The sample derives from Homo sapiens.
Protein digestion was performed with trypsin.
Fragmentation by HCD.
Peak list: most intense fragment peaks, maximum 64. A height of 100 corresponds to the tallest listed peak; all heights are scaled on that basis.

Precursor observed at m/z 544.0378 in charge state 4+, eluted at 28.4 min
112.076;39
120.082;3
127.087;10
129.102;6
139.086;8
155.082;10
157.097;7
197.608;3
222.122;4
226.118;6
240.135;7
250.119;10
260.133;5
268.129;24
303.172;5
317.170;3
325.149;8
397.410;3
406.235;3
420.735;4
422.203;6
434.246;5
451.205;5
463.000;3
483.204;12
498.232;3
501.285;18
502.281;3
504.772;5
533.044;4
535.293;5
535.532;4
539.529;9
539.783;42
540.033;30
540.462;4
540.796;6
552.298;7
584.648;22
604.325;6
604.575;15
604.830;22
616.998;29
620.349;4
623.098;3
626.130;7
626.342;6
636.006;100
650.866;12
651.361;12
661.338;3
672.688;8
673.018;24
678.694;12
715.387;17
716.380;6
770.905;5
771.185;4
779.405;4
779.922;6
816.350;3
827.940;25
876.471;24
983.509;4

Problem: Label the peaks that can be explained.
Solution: 620.35: y6, 501.29: y9^2, 650.87: y12^2, 434.25: y12^3, 715.39: y13^2, 827.94: y15^2, 552.30: y15^3, 876.47: y16^2, 584.65: y16^3, 617.00: y17^3, 463.00: y17^4, 636.01: y18^3, 678.69: y19^3, 268.13: b2, 325.15: b3, 422.20: b4, 770.91: y14-NH3^2, 250.12: b2-H2O, 112.08: a1, 240.14: a2, 539.53: parent-H2O^4, 539.78: parent-NH3^4, 127.09: internal-GP-CO, 155.08: internal-GP, 226.12: internal-PQ, 540.03: parent-NH3^4 13C

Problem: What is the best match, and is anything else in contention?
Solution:
1) [+42.0106]-PQGPPPQEGNKPQRPPPPGR, 99%